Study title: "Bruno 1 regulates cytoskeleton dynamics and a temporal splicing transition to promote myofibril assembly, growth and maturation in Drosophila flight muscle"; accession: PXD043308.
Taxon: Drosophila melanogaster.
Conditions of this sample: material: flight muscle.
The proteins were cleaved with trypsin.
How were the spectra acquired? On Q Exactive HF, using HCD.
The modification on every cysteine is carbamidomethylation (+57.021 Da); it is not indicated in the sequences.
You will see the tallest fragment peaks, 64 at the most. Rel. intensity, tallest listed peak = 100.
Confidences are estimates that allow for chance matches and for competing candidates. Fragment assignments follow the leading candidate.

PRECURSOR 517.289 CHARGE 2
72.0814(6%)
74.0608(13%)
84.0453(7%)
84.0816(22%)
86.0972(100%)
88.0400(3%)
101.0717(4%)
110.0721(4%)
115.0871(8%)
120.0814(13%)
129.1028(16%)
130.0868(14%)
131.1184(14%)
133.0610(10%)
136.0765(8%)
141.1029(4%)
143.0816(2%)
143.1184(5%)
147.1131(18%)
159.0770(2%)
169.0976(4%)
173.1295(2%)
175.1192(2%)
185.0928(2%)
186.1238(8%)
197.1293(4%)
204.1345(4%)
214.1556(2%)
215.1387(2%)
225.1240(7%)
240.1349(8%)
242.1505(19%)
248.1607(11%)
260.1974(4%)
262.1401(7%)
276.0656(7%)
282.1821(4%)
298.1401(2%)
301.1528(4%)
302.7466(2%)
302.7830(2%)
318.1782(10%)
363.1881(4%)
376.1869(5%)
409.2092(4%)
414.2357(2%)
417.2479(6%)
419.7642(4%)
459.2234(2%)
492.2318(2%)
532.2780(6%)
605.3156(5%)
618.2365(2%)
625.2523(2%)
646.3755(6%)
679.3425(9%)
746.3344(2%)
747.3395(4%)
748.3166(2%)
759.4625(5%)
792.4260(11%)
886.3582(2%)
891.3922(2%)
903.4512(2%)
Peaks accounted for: 72.0814 Imm-V | 84.0453 Imm-Q-NH3 | 84.0816 Imm-K-NH3 | 86.0972 Imm-L/I | 88.0400 Imm-D | 101.0717 Imm-Q | 120.0814 Imm-F | 129.1028 y1-H2O | 130.0868 y1-NH3 | 147.1131 y1 | 186.1238 y2-H2O | 204.1345 y2 | 214.1556 a2 | 225.1240 b2-NH3 | 242.1505 b2 | 301.1528 y3-NH3 | 318.1782 y3 | 376.1869 int(IFD) | 417.2479 y4 | 532.2780 y5 | 679.3425 y6 | 792.4260 y7 | 903.4512 y8-NH3
Best hit: IQIFDVNGK
Match probability: 99%
Mods: none
Calculated mass: 1032.5604 Da
Cleavages seen: 7 of 8
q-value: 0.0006
Protein match: Thin, isoform C (tn, B7YZK8)
Location: 1420-1428
Species: Drosophila melanogaster
Measured neutral mass: 1032.563 Da
Residues the ladder does not order: I1-Q2